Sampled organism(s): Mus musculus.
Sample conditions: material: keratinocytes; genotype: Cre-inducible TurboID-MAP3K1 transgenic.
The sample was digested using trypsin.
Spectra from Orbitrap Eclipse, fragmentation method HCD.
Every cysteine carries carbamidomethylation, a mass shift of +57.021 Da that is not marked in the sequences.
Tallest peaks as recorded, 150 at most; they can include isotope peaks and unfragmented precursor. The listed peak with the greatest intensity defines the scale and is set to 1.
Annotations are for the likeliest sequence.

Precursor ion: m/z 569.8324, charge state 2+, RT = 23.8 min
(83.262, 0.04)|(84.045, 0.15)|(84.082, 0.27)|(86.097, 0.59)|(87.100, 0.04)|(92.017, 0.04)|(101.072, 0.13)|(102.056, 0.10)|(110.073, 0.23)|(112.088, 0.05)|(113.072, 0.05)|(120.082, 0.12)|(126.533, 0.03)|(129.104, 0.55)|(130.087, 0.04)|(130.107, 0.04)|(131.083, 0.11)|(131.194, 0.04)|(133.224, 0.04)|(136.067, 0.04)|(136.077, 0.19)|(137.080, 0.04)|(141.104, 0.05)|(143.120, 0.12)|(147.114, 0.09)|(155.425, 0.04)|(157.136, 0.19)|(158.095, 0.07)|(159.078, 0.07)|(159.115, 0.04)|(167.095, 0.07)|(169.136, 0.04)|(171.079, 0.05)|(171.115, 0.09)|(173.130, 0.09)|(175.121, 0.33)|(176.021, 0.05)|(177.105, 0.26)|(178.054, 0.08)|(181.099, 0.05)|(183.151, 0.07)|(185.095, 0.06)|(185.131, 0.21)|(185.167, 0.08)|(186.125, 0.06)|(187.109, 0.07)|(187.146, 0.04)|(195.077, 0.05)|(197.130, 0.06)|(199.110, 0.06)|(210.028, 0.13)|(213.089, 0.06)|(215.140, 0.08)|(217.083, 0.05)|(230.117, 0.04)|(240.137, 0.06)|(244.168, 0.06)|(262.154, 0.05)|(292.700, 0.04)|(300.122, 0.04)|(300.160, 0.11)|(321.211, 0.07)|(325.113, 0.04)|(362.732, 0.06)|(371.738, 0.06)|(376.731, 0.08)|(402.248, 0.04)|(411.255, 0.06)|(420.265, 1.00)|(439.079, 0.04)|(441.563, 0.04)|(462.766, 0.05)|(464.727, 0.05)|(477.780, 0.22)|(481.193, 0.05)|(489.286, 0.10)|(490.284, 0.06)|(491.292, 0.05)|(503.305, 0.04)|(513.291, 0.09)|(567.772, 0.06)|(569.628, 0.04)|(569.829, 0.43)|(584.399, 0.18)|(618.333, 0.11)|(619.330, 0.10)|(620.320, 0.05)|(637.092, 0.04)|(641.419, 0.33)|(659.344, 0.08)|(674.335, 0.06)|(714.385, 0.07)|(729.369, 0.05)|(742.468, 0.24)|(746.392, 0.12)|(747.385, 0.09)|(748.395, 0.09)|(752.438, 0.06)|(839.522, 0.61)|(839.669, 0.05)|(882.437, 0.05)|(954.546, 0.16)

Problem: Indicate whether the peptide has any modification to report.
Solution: No modifications to list.

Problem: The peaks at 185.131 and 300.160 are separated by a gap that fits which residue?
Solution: A residue mass of 115.027, that of aspartate (D), matches the observed gap of 115.029.

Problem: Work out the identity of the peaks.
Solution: 84.082 [immonium K-NH3], 86.097 [immonium L/I], 87.100 [immonium L/I+i], 112.088 [immonium R-NH3], 131.083 [internal TG-CO], 157.136 [a2], 158.095 [y1-NH3], 159.078 [internal TG], 171.115 [internal PT-CO], 175.121 [y1], 181.099 [internal PT-H2O], 185.095 [internal DP-CO], 185.131 [b2], 199.110 [internal PT], 213.089 [internal DP], 292.700 [y5²⁺], 300.160 [b3], 321.211 [y6²⁺], 362.732 [y7-H2O²⁺], 371.738 [y7²⁺], 411.255 [y8-H2O²⁺], 420.265 [y8²⁺], 477.780 [y9²⁺], 584.399 [y5], 641.419 [y6], 742.468 [y7], 839.522 [y8], 954.546 [y9]

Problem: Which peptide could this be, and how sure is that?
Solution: LADPTGPALKR
Chance of being right: 99%

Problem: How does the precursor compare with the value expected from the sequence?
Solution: Theoretical m/z 569.8326; mass error -0.3 ppm.

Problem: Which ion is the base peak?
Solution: The ion observed at m/z 420.265 is y8²⁺. It represents the last 8 residues (PTGPALKR), charge 2+.

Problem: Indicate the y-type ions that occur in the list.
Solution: y1, y5, y6, y7, y8 and y9.